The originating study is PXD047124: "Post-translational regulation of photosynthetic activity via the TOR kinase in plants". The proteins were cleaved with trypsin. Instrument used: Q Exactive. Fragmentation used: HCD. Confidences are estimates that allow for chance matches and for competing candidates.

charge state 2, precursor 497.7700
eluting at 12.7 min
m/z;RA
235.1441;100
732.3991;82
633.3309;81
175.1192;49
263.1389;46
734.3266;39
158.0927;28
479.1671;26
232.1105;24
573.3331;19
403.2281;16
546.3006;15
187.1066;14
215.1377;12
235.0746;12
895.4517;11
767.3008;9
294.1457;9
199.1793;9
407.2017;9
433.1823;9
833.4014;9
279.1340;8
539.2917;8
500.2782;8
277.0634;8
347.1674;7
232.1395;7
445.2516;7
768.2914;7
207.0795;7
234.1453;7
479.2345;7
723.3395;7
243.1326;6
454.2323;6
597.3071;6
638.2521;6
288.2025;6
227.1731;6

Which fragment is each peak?
| m/z | ion |
|---|---|
| 158.0927 | y1-NH3 |
| 175.1192 | y1 |
| 187.1066 | int VS |
| 235.1441 | a2 |
| 263.1389 | b2 |
| 445.2516 | y4 |
| 546.3006 | y5 |
| 633.3309 | y6 |
| 732.3991 | y7 |

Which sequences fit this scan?
VYVSTAQAR (0.99)

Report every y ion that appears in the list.
y1, y4, y5, y6 and y7.